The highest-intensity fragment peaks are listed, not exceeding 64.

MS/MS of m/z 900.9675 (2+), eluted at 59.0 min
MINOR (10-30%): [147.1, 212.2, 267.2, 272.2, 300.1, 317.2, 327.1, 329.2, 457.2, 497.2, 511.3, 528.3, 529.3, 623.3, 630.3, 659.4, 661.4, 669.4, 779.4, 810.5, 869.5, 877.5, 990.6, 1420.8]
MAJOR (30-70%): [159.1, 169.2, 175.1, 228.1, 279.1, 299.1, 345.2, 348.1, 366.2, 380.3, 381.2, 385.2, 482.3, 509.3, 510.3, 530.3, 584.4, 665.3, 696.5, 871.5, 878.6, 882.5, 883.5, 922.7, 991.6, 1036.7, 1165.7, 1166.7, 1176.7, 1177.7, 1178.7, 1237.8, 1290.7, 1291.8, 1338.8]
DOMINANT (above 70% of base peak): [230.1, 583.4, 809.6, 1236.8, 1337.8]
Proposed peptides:
  NDSFTAENLLITHGLR | 0.99
Modified residues: none | Formula: C78H125N23O26 | Monoisotopic mass: 1799.9166 Da | Mass error: +2.1 ppm | Intensity explained: 44% | Backbone bonds with an ion: 13 of 15 | Measured neutral mass: 1799.920 Da | Termini: one end was not made by the enzyme
Fragment assignments:
y5: 583.4
y12: 1337.8
y11: 1236.8
b2: 230.1
y7: 809.6
y10: 1165.7
y1: 175.1
y9: 1036.7
y6: 696.5
b3-H2O: 299.1
y3: 345.2
y12+i: 1338.8
y4: 482.3
y11+i: 1237.8
y5+i: 584.4
y8: 922.7
y10+i: 1166.7
b3: 317.2
y7+i: 810.5
y12(2+): 669.4
b2-H2O: 212.2

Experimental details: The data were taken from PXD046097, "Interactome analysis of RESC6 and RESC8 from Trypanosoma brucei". Origin (species): Trypanosoma brucei. Sample conditions: strain: procyclic form 29-13; material: mitochondrial extract; extract: streptavidin pulldown of biotinylated proteins; genotype: RESC8-TurboID, RESC14 RNAi. Digestion enzyme: trypsin. Acquisition: HCD on Orbitrap Fusion Lumos. Fragment tolerance: 0.5 m/z.